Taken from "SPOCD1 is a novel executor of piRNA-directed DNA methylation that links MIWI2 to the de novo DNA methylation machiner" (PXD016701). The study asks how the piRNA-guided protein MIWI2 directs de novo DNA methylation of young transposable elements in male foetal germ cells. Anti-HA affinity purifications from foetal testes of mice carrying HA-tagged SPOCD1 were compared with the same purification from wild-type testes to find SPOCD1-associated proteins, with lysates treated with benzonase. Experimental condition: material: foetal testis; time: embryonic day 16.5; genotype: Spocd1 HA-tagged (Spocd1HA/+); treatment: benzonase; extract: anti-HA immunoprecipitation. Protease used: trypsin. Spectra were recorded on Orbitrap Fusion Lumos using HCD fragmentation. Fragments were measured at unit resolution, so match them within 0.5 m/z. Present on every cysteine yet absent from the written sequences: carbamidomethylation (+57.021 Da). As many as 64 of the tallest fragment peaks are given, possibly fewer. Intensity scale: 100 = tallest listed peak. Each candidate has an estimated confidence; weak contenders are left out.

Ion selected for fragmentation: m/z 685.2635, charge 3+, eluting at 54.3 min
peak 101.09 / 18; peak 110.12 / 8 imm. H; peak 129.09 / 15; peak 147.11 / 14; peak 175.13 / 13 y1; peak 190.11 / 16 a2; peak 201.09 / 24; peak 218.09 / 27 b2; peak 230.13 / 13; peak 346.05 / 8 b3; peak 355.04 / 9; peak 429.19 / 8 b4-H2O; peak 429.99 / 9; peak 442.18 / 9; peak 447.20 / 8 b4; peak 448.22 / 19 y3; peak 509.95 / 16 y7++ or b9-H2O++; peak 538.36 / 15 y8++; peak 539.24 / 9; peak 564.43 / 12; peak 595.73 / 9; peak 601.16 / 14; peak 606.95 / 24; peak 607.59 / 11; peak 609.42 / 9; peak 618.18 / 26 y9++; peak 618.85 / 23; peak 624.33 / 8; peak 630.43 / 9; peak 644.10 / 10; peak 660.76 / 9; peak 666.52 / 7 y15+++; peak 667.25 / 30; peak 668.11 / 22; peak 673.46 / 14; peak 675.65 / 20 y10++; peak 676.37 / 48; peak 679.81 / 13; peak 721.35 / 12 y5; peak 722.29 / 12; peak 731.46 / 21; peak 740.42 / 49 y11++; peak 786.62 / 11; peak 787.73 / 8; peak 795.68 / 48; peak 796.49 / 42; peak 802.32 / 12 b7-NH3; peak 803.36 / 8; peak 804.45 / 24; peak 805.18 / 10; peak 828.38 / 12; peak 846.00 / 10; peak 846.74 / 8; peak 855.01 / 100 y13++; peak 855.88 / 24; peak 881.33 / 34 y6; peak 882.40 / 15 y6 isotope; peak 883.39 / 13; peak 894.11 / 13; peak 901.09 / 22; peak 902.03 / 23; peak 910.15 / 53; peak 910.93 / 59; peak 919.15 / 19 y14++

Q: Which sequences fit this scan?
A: {"GCQTQEDCGHCCICLR": "99%"}

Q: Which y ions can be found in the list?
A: y1, y3, y5, y6, y8, y9, y10, y11, y13, y14 and y15.

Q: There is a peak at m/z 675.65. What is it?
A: m/z 675.65 is assigned as y10++, that is, the last 10 residues (DCGHCCICLR), charge 2+.

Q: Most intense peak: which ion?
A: m/z: 855.01 | Ion: y13++ | Description: the last 13 residues (TQEDCGHCCICLR), charge 2+